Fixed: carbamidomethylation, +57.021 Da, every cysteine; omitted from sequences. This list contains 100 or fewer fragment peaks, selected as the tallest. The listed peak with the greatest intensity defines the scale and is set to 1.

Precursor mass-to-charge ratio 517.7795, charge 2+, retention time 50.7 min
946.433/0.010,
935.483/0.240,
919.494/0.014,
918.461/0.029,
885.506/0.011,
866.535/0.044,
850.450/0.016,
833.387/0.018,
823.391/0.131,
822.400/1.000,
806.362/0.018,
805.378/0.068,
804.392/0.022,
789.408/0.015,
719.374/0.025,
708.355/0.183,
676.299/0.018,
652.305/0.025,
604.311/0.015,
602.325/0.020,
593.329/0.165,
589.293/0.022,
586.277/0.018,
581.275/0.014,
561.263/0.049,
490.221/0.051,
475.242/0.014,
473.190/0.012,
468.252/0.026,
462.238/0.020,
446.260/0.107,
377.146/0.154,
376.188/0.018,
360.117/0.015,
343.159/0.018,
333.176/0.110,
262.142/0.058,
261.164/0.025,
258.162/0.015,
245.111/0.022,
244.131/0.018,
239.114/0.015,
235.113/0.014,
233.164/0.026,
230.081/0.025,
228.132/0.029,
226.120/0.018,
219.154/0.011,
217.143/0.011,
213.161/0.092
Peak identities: [(262.142, "y2"), (333.176, "y3"), (446.260, "y4"), (593.329, "y5"), (708.355, "y6"), (822.400, "y7"), (935.483, "y8"), (213.161, "b2"), (589.293, "b5"), (244.131, "y2-H2O"), (245.111, "y2-NH3"), (804.392, "y7-H2O"), (805.378, "y7-NH3"), (918.461, "y8-NH3"), (228.132, "int. LN"), (343.159, "int. LND"), (376.188, "int. DFL"), (377.146, "int. NDF")]
Candidate: VLNDFLADK - 0.99
Modified residues: none | Calculated monoisotopic mass: 1033.5444 Da | Share of listed intensity explained: 76% | Cleavages seen: 7 of 8 | Order not fixed by the main ion series: D8-K9

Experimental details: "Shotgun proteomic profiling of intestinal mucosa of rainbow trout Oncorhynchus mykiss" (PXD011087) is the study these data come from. Sampled organism(s): Oncorhynchus mykiss. The protein sample was treated with trypsin for digestion. The instrument was TripleTOF 5600.